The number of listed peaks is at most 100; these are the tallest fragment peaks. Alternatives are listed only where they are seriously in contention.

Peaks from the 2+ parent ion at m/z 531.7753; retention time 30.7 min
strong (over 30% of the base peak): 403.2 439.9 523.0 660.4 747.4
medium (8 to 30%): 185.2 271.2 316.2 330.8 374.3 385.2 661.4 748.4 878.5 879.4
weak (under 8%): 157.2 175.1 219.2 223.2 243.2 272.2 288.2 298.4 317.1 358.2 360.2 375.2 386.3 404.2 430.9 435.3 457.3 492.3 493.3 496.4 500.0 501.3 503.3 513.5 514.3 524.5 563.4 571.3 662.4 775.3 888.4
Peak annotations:
* 660.4 = y6+
* 523.0 = prec-H2O++
* 439.9 = y8++
* 747.4 = y7+
* 403.2 = b4+
* 878.5 = y8+
* 661.4 = y6+ M+1
* 330.8 = y6++
* 748.4 = y7+ M+1
* 271.2 = y2-NH3+
* 316.2 = b3+
* 385.2 = b4-H2O+
* 374.3 = y7++
* 879.4 = y8+ M+1
* 185.2 = b2+
* 492.3 = y4+
* 430.9 = y8-H2O++
* 404.2 = b4+ M+1
* 571.3 = b6+
* 888.4 = b9+
* 563.4 = y5+
* 496.4 = y9++
* 775.3 = b8+
* 386.3 = b4-H2O+ M+1
* 493.3 = y4+ M+1
Peptide call: ALMSPAGM(ox)LR - near certain, 99%
Modified residues: oxidation on M8
Elemental formula: C44H79N13O13S2
Error: -0.1 ppm
Precursor neutral mass: 1061.536 Da

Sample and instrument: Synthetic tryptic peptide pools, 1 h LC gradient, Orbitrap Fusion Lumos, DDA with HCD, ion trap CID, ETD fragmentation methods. Fragmentation = CID. Expect fragment mass errors of up to 0.5 m/z. No biological sample was used; the peptides were synthesised.